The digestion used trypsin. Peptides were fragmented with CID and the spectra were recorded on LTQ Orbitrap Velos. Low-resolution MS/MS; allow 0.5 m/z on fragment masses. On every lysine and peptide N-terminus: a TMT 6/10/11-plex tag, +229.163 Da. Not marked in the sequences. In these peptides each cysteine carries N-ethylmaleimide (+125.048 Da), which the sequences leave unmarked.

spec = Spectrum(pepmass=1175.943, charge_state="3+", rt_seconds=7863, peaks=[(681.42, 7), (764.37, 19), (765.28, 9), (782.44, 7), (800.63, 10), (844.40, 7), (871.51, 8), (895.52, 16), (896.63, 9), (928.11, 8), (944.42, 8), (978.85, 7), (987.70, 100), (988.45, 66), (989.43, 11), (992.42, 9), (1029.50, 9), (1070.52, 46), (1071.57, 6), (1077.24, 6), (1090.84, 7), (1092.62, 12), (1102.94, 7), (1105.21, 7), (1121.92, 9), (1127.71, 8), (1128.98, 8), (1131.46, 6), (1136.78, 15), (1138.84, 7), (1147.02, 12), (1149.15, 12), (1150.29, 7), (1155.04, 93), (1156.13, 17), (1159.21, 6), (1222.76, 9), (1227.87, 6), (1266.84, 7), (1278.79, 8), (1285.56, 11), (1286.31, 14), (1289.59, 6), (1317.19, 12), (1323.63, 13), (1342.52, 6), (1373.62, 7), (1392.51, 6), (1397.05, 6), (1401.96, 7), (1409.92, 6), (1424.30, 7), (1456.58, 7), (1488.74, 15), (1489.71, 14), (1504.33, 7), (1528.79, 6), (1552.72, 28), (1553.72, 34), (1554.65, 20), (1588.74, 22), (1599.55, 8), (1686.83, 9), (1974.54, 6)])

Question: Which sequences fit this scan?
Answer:
#1 ERWENPLMGWASTADPLSNM(+15.99)VLTFSAK (99%)

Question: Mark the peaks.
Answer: y4 (681.42), y5 (782.44), y6 (895.52), y12 (1552.72), b5 (944.42), b8 (1285.56), b10 (1528.79), b11 (1599.55), b11^2 (800.63), b12 (1686.83), b15^2 (987.70), b20^2 (1266.84), y5-H2O (764.37), y18^2 or b17^2 (1092.62), y5-H2O iso1 (765.28), y6 iso1 (896.63)

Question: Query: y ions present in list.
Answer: y4, y5, y6 and y12.